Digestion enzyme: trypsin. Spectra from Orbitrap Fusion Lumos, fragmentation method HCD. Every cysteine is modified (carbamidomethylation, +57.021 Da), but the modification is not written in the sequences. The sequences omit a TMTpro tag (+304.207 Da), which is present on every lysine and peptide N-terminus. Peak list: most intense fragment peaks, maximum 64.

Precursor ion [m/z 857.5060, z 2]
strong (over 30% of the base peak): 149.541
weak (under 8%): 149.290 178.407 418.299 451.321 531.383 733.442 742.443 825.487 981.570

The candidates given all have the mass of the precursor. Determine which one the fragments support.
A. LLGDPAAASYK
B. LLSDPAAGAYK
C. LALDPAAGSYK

B, peptide LLSDPAAGAYK. Compare the matched b and y ions: 3 for A, 6 for B and 2 for C.

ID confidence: 90%
Peak identities:
451.321,y1
742.443,y4
981.570,y7
418.299,b1
531.383,b2
733.442,b4